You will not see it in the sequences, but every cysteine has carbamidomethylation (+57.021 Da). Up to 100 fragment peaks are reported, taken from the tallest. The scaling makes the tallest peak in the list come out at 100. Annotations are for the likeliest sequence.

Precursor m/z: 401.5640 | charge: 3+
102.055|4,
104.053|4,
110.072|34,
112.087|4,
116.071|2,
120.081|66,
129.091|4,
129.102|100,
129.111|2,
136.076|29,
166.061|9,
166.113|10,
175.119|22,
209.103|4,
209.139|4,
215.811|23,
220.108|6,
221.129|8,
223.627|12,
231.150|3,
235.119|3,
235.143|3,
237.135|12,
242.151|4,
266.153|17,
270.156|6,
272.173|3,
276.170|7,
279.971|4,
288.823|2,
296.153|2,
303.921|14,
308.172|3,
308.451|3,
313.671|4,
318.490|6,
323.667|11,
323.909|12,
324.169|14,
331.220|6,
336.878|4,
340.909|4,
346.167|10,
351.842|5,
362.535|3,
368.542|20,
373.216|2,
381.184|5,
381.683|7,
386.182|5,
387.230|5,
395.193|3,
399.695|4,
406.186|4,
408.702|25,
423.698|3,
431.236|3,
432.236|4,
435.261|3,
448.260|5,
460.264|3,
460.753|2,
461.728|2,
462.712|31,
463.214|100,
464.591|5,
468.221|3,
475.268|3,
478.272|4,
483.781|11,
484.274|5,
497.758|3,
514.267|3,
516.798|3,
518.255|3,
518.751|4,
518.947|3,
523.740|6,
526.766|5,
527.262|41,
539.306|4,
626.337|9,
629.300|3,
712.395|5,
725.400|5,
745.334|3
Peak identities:
110.072 imm. H
112.087 imm. R-NH3
175.119 y1
209.139 a2
237.135 b2
270.156 y5^2
308.172 b3
313.671 y6^2
368.542 y11^3
448.260 y9^2
460.264 b5-H2O
475.268 y10-NH3^2
478.272 b5
483.781 y10^2
539.306 y5
626.337 y6
725.400 y7
Possible peptides: {"VHAGLVSHGAVR": "90%"}
Modified residues: none | Theoretical neutral mass: 1201.6680 Da | Bonds covered: 7 of 11 | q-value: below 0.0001 | From protein: Transmembrane protease serine 5 (Tmprss5, Q9ER04) | Position in protein: 273-284 | Order not fixed by the main ion series: G4-L5, H8-V11

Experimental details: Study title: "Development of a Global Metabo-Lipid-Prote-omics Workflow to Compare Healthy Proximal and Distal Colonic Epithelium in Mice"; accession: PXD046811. The sample was sourced from Mus musculus. Conditions of this sample: genotype: wild type; health: healthy. The peptides come from proteins digested with trypsin. Mass spectrometer Q Exactive HF-X, fragmentation HCD.